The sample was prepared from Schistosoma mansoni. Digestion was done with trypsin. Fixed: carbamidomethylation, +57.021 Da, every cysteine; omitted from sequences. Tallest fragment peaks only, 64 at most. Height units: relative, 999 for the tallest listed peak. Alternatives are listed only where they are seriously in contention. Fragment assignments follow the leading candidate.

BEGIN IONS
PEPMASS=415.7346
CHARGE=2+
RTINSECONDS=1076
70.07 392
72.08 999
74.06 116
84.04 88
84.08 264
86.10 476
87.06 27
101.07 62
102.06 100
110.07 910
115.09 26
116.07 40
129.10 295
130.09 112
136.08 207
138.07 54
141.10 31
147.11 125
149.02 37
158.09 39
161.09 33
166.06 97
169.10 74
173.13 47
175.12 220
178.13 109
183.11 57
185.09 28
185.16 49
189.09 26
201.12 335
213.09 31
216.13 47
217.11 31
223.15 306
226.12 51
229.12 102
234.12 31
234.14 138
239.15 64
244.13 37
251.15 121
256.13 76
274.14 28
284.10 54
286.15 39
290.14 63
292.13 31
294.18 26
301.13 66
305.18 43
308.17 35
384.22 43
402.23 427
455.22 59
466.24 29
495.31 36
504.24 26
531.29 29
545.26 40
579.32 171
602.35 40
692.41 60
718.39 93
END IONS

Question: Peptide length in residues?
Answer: The peptide has 8 residues.

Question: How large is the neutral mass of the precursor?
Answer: Taking the proton mass 1.00728 off the m/z and then multiplying by 2 gives 829.455 Da.

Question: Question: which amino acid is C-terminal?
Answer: Lysine, i.e. K.

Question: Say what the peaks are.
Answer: 147.11: y1, 234.14: y2, 305.18: y3, 402.23: y4, 602.35: y6, 229.12: b2, 129.10: y1-H2O, 130.09: y1-NH3, 216.13: y2-H2O, 384.22: y4-H2O, 201.12: a2, 141.10: internal-PA-CO, 169.10: internal-PA, 256.13: internal-PAS, 70.07: Imm-P, 72.08: Imm-V, 84.04: Imm-E-H2O, 84.08: Imm-K-NH3, 86.10: Imm-L/I, 102.06: Imm-E

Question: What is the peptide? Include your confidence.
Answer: VESLPASK
Estimated probability: 99%
Could also be: none close

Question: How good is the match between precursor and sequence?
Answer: With a calculated m/z of 415.7345, the error comes to +0.1 ppm.

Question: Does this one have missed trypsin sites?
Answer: No.

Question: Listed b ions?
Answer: b2.